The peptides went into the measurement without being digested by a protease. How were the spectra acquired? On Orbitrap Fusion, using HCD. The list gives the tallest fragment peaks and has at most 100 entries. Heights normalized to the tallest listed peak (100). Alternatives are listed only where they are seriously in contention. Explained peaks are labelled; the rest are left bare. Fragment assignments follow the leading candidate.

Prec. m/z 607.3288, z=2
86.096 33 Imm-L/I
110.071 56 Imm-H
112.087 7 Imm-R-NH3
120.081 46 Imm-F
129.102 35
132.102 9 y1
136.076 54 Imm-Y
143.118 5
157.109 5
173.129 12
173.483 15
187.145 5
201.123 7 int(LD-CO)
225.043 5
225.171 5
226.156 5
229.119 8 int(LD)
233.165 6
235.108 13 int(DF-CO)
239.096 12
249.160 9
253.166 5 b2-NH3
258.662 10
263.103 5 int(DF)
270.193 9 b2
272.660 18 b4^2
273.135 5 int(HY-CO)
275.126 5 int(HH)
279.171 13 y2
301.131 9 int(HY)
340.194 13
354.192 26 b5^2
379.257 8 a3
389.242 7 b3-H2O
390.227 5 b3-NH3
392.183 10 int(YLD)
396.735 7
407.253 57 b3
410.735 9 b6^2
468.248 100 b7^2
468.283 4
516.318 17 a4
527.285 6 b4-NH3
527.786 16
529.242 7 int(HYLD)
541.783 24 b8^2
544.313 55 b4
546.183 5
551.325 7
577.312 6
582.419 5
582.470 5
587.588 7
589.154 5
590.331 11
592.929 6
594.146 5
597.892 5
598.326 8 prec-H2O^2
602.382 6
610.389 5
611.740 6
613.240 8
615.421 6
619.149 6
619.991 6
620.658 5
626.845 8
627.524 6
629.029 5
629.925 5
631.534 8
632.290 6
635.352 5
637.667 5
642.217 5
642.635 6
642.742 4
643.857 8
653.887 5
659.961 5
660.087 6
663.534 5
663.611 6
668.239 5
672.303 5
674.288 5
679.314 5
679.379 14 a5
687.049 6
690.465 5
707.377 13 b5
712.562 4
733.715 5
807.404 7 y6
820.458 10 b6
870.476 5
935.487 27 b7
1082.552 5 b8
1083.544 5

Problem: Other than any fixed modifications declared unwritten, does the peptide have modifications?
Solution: No modifications to list.

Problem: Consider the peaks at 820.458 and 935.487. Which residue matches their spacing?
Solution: Here the gap is 115.029, a match for aspartate (D) with its residue mass of 115.027.

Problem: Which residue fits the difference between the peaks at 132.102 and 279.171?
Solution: The gap is 147.069, which matches phenylalanine (F), residue mass 147.068.

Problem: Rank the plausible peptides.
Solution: RLHHYLDFI (confident, 99%)

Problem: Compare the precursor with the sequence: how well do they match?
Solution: Error +2.2 ppm vs. calculated m/z 607.3275.

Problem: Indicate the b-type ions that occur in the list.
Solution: b2, b3, b4, b5, b6, b7 and b8.